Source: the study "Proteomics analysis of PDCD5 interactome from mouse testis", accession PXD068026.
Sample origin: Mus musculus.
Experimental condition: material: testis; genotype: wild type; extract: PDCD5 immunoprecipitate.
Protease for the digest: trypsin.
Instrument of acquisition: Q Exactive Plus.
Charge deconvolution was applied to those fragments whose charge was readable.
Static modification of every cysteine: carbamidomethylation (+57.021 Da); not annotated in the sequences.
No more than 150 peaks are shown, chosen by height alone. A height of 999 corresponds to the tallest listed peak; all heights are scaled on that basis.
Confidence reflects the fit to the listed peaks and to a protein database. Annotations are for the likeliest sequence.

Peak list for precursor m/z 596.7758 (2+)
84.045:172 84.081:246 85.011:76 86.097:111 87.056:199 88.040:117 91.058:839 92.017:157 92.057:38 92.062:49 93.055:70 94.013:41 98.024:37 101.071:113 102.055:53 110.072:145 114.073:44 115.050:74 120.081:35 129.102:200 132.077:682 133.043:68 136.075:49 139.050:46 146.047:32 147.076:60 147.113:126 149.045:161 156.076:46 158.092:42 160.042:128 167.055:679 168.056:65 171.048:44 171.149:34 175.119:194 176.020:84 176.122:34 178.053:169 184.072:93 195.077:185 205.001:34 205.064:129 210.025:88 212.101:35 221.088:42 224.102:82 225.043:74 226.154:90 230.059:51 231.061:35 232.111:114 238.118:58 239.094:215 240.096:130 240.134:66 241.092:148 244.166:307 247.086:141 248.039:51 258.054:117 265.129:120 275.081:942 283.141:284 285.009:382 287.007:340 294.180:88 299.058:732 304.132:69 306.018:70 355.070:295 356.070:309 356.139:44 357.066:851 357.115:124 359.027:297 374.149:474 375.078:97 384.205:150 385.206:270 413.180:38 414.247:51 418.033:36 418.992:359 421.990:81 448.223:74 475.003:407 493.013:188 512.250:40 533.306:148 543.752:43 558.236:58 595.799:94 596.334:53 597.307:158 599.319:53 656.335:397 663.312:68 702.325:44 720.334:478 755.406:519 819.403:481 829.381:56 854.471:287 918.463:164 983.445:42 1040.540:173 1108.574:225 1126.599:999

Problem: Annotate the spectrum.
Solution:
84.045 → Imm-Q-NH3
84.081 → Imm-K-NH3
87.056 → a1
101.071 → Imm-Q
129.102 → y1-H2O
133.043 → Imm-C(cam)
147.113 → y1
226.154 → y2-H2O
244.166 → y2
247.086 → a2
258.054 → b2-NH3
275.081 → b2
356.139 → b3-H2O
374.149 → b3
448.223 → y4
656.335 → y7-CH4SO
663.312 → y6
702.325 → y7-H2O
720.334 → y7
755.406 → y8-CH4SO
819.403 → y8
854.471 → y9-CH4SO
918.463 → y9

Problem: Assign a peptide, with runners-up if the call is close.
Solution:
  NCVVGSQGM[+15.9949]PK: 0.99

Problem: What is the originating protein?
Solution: T-complex protein 1 subunit alpha (Tcp1, P11983), residues 217 to 227.

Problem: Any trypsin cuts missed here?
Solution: It has none.

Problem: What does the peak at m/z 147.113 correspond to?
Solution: m/z: 147.113 | Ion: y1 | Description: the last residue (K), charge 1+